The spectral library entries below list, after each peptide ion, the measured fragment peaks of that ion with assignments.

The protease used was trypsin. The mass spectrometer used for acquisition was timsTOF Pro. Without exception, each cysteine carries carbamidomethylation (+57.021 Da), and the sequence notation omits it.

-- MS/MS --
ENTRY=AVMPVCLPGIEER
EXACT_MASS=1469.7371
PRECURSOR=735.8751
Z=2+
#;mass;RA;Annotation
1;302.150;1.96;b3
2;308.106;1.87;
3;328.165;1.35;internal-VMP
4;329.159;1.76;
5;338.137;1.30;
6;357.159;3.10;internal-PVC
7;375.240;1.39;
8;391.205;1.57;
9;396.188;3.60;
10;404.136;1.32;
11;433.202;2.47;y3
12;470.241;7.45;internal-PVCL
13;482.298;2.21;
14;488.196;1.55;internal-MPVC
15;506.259;1.41;
16;516.243;3.40;
17;534.253;2.39;
18;545.718;1.32;
19;547.296;3.37;
20;551.230;1.51;
21;557.234;1.76;
22;601.285;2.89;
23;604.313;1.67;
24;615.303;3.40;
25;620.916;1.34;
26;640.348;2.89;
27;650.823;19.80;y11(2+)
28;655.301;1.50;
29;683.342;1.98;y6-NH3
30;691.336;2.23;
31;692.323;2.05;
32;700.360;47.83;y6
33;703.860;1.83;
34;710.356;2.07;
35;714.798;1.66;
36;737.929;1.76;
37;755.323;3.97;
38;762.360;2.37;
39;771.383;4.11;b7
40;802.375;2.01;
41;813.440;13.73;y7
42;821.398;2.31;
43;826.350;7.00;
44;826.365;2.57;
45;838.416;4.01;
46;878.080;1.41;
47;924.432;2.40;
48;926.433;1.51;
49;926.980;1.91;
50;937.484;7.43;
51;973.474;29.79;y8
52;1037.519;1.51;
53;1039.508;3.13;
54;1072.543;5.38;y9
55;1074.535;3.40;
56;1084.626;1.51;
57;1131.504;1.44;
58;1169.594;100.00;y10
59;1209.599;1.80;
60;1228.598;4.43;
61;1236.605;8.51;
62;1301.643;1.60;
63;1452.719;3.62;
64;1469.708;7.71;
Confidence in the match: near certain

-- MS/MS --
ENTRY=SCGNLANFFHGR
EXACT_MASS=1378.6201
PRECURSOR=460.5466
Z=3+
#;mass;RA;Annotation
1;262.117;15.54;
2;269.109;46.63;
3;276.154;21.62;
4;281.129;35.82;
5;302.966;57.42;
6;330.029;37.16;
7;332.103;29.05;internal-CGN
8;333.171;8.11;
9;362.156;27.71;
10;369.201;31.76;y3
11;373.644;45.95;
12;384.092;47.29;
13;394.187;44.60;
14;408.067;36.47;
15;408.190;48.66;
16;414.228;38.53;
17;419.129;62.84;b4
18;421.193;38.53;
19;423.090;28.37;
20;433.205;15.54;
21;435.205;29.74;
22;449.159;37.16;
23;470.171;37.84;
24;486.169;15.54;
25;493.189;40.55;
26;496.151;28.37;
27;499.093;19.59;
28;499.248;29.74;y4-NH3
29;506.244;25.00;
30;516.267;100.00;y4
31;552.219;29.74;
32;568.119;14.87;
33;571.658;18.24;
34;595.232;13.51;
35;646.288;30.40;
36;663.339;52.69;y5
37;673.318;28.37;
38;688.269;14.87;
39;718.323;13.51;
40;760.345;20.28;y6-NH3
41;777.376;72.31;y6
42;788.385;33.11;
43;801.522;6.76;
44;814.374;58.79;
45;831.392;24.33;y7-NH3
46;840.099;16.89;
47;842.381;13.51;
48;848.420;56.10;y7
49;849.410;12.84;
50;850.422;32.42;
51;858.391;19.59;
52;859.376;21.62;
53;961.490;27.03;y8
54;1075.538;22.30;y9
Confidence in the match: near certain